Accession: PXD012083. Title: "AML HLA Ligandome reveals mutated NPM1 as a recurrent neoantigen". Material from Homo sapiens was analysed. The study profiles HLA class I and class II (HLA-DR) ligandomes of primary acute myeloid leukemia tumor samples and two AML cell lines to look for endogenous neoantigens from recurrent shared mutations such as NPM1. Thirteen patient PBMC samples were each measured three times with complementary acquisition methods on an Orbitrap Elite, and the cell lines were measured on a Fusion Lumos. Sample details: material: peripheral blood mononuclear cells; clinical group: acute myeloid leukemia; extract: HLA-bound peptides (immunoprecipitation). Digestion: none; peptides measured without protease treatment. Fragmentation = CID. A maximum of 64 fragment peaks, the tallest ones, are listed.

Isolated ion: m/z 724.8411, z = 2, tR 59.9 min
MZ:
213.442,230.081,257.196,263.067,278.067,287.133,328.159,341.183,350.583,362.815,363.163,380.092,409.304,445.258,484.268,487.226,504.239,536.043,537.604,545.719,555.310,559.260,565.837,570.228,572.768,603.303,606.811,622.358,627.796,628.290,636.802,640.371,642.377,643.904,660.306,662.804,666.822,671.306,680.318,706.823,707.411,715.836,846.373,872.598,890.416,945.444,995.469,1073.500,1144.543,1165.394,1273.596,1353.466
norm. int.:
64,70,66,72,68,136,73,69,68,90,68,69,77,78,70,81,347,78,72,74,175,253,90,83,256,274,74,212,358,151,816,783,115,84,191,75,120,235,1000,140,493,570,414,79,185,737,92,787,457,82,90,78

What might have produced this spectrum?
SRWETGEVQAQSA
Reliability: near certain
Runners-up: -

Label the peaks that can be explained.
b12++	680.32
b11++	636.80
b9	1073.50
b8	945.44
p-H2O++	715.84
b10	1144.54
b7	846.37
b11-H2O++	627.80
y5	504.24
y6	603.30
b10++	572.77
b4	559.26
b12-H2O++	671.31
b5	660.31
y9	890.42
b11-NH3++	628.29
y3-H2O	287.13
internal QAQ	328.16

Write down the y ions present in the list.
y5, y6 and y9.